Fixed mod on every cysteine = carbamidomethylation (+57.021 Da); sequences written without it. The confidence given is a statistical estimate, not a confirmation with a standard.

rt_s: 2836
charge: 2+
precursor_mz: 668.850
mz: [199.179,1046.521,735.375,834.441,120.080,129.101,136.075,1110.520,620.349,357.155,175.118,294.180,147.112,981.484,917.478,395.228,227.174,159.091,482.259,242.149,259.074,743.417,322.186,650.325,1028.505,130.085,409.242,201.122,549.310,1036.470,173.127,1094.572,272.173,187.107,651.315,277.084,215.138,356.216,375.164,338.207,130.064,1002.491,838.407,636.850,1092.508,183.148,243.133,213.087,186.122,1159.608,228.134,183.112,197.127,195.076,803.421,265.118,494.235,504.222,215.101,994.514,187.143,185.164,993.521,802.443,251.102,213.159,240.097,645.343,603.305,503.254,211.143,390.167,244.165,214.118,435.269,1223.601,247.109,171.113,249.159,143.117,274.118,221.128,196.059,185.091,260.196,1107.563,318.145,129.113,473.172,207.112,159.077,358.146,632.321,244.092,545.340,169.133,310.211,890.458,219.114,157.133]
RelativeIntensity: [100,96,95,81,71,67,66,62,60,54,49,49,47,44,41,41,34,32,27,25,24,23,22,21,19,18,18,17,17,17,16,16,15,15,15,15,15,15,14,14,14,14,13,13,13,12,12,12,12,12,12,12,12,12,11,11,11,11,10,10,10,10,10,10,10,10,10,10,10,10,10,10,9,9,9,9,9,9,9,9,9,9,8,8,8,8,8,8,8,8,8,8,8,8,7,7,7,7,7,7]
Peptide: IIEM(ox)VDANIFR
Probability: 0.99
Not ruled out: none
Mods: oxidation on M4 | Chemical formula: C59H97N15O18S | Monoisotopic mass: 1335.6857 Da | Backbone bonds with an ion: 10 of 10 | Measured neutral mass: 1335.685 Da | Order not shown by the fragments: none
Annotation: 120.080 immonium F; 129.113 immonium R; 175.118 y1; 199.179 a2; 227.174 b2; 322.186 y2; 338.207 b3-H2O; 356.216 b3; 390.167 int IEM(ox); 435.269 y3; 503.254 b4; 549.310 y4; 603.305 y10-H2O(2+); 620.349 y5; 636.850 precursor-CH4SO(2+); 735.375 y6; 834.441 y7; 917.478 y8-CH4SO; 981.484 y8; 1046.521 y9-CH4SO; 1092.508 y9-H2O; 1110.520 y9; 1159.608 y10-CH4SO; 1223.601 y10

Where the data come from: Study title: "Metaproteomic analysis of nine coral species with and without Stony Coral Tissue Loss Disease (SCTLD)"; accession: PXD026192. Sample conditions: organism: Meandrina meandrites; material: coral nubbin (tissue with skeleton). Peptides were produced with trypsin as the protease. Instrument | Orbitrap Fusion Lumos.